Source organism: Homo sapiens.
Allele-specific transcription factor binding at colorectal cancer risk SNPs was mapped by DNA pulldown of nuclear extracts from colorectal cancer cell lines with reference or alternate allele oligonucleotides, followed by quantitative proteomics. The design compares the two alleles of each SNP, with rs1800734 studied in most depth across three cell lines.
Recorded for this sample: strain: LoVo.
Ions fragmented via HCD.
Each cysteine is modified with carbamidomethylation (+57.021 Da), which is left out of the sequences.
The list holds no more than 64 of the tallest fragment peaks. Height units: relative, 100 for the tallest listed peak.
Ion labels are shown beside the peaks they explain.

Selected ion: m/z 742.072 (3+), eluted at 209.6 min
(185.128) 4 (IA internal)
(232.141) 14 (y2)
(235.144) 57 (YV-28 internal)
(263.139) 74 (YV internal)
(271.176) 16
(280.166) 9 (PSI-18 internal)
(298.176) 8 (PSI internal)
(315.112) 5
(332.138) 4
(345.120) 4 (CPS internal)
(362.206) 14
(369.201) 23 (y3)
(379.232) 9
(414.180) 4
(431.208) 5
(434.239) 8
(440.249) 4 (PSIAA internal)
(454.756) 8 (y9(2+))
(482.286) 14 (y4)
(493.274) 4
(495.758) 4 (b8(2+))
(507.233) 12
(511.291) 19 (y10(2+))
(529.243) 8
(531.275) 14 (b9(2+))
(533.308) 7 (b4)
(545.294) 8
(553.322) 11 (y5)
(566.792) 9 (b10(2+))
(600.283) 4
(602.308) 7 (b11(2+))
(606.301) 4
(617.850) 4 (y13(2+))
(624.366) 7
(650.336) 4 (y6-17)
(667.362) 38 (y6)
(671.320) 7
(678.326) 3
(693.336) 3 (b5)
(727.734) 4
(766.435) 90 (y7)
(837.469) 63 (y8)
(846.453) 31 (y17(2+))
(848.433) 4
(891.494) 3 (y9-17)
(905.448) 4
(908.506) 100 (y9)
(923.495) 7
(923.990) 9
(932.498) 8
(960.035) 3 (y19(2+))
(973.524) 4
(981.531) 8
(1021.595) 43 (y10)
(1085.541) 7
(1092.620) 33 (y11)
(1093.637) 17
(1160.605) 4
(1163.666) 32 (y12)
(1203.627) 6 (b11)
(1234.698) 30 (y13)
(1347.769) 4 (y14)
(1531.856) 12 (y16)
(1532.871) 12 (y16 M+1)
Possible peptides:
- [Carbamyl]-VYVKCPSIAAAIAAVNALHGR, probability 0.85
- VYVK[Carbamyl]CPSIAAAIAAVNALHGR, probability 0.10
Share of listed intensity explained: 80%
Neutral mass: 2223.194 Da
Stretches of unproven order: V1-Y2, V3-K4, P6-S7, G20-R21